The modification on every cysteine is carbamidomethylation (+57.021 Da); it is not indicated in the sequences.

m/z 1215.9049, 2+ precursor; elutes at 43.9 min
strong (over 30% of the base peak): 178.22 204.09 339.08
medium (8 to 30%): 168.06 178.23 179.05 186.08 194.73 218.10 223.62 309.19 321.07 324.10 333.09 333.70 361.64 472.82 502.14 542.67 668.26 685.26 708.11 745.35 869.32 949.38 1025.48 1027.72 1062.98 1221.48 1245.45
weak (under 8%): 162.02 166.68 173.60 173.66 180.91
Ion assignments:
179.05 y1 +C
339.08 y2 +C
502.14 y3 +Y
333.09 b3 +GDC
685.26 b7
949.38 b9 +TY
1221.48 b12 +QGS
321.07 y2-H2O
Interpretation: GDCPPGTTYQGSCGDDM[Oxidation]NYCC
Assignment confidence: 90%
Also possible: none close
Modified residues: oxidation on M17 | Molecular formula: C93H135N27O40S5 | Calculated mass: 2429.7963 Da | Explained intensity: 37% | Stretches of unproven order: G1-C3, P4-T7, T8-Y9, Q10-S12, C13-N18

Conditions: Organism of origin: Magallana hongkongensis. Method development for extracting proteins from microscopic biominerals, using the larval shells of the Hong Kong oyster. Shell proteins were extracted and analysed by bottom-up proteomics to establish a reproducible workflow. Experimental condition: material: larval shell; time: larva. Protease used: trypsin. The measurements used Orbitrap Fusion Lumos as the mass spectrometer and HCD for fragmentation.